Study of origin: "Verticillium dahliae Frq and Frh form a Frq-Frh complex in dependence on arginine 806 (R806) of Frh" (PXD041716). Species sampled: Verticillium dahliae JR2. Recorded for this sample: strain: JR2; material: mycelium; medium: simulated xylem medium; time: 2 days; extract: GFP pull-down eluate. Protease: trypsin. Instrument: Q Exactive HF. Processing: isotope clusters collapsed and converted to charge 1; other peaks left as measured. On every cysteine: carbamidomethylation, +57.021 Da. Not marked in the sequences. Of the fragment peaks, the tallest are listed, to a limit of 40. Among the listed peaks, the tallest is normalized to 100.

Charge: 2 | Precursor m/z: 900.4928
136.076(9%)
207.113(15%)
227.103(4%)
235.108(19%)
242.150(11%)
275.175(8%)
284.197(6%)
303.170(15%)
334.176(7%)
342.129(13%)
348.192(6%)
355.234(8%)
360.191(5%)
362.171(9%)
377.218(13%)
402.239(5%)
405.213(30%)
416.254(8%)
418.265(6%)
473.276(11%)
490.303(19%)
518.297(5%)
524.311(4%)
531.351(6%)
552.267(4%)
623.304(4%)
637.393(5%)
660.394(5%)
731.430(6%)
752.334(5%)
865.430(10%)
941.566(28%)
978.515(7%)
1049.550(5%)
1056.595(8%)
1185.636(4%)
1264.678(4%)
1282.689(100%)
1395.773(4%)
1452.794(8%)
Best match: AYLGLPEDPIAELLASK
How sure: secure
Modifications: none
Matched intensity: 76%
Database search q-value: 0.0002
Protein: Eukaryotic translation initiation factor 3 subunit B (PRT1, A0A2J8DTU9)
Residues: 702-718
Species: Verticillium dahliae
Order taken from the database: A1-Y2, P9-I10, L14-K17
Matched peaks: immonium Y (136.08); a2 (207.11); internal PE (227.10); b2 (235.11); internal LGL (284.20); internal YLG (334.18); internal PED (342.13); b3 (348.19); a4 (377.22); b4 (405.21); y4 (418.27); a5 (490.30); b5 (518.30); internal PIAEL (524.31); y5 (531.35); internal PEDPI (552.27); internal PEDPIA (623.30); internal PIAELL (637.39); y6 (660.39); y7 (731.43); y9 (941.57); y10 (1056.60); y11 (1185.64); y12-H2O (1264.68); y12 (1282.69); y13 (1395.77); y14 (1452.79)